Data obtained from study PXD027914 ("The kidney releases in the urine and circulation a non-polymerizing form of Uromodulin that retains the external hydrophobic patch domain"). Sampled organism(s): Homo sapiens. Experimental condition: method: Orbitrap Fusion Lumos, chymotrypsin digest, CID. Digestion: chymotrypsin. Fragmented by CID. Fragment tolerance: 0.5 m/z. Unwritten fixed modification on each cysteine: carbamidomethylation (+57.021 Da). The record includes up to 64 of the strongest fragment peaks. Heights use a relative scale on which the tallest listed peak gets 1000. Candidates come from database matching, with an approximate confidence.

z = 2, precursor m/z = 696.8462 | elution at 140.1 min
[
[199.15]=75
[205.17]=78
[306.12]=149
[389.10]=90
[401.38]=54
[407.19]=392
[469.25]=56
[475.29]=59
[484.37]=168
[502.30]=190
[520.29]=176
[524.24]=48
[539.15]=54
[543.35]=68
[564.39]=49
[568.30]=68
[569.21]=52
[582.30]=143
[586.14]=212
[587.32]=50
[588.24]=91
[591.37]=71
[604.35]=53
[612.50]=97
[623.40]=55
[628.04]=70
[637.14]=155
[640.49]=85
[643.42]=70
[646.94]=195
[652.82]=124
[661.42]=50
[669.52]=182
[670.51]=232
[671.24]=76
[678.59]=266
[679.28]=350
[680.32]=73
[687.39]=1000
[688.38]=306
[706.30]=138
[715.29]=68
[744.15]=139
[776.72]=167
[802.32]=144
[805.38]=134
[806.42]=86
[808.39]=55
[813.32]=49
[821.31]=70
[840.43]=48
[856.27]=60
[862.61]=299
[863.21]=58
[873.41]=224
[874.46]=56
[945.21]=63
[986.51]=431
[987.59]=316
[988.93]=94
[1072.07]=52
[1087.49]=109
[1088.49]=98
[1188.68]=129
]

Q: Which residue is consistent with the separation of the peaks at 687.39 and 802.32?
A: The distance between the peaks is 114.93, which fits the residue mass of aspartate (D), 115.03.

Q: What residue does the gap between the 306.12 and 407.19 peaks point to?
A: The step is 101.07; threonine (T) has residue mass 101.05 and matches it.

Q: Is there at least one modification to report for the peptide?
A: Nope.

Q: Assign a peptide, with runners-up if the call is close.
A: MTNQLVDALTTW (99%)

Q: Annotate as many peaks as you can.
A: 306.12: y2, 389.10: y3-H2O, 407.19: y3, 475.29: b4, 502.30: y4-H2O, 520.29: y4, 588.24: b5, 591.37: y5, 687.39: b6, 706.30: y6, 802.32: b7, 805.38: y7, 806.42: y7 isotope, 873.41: b8, 874.46: b8 isotope, 986.51: b9, 987.59: b9 isotope, 1087.49: b10, 1188.68: b11